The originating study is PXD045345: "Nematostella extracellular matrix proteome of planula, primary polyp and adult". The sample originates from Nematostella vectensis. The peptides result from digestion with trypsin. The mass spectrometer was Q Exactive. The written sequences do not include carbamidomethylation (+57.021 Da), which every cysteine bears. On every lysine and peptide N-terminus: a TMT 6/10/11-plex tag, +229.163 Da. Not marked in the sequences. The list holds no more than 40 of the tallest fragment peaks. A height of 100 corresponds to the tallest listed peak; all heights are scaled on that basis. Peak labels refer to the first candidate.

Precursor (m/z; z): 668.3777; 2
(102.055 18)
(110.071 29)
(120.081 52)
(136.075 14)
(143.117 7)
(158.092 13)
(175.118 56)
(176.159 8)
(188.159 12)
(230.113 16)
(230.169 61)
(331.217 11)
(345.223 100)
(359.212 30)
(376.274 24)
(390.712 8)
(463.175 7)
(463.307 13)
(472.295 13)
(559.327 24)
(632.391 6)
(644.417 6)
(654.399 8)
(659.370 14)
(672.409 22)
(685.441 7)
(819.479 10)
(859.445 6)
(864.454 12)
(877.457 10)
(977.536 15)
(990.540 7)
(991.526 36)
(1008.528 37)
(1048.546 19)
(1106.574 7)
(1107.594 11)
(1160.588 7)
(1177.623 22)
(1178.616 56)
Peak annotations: 102.055 = imm. E, 120.081 = imm. F, 158.092 = y_1-NH3, 175.118 = y_1, 230.169 = tag ion, 331.217 = a_1, 345.223 = y_3, 359.212 = b_1, 472.295 = b_2, 559.327 = b_3, 644.417 = a_4, 654.399 = b_4-H2O, 659.370 = p-H2O++, 672.409 = b_4, 819.479 = b_5, 864.454 = y_8, 977.536 = y_9, 991.526 = b_7, 1048.546 = b_8
Putative peptide: ELSLFGDGIR (0.99)
Formula: C57[13C]4H99N14[15N]O18; Calculated mass: 1334.7397 Da; Precursor mass error: +0.9 ppm; Intensity explained: 62%; Cleavages seen: 8 of 9; Source protein: Uncharacterized protein (NEMVEDRAFT_v1g96755, A7RXD8); Taxon: Nematostella vectensis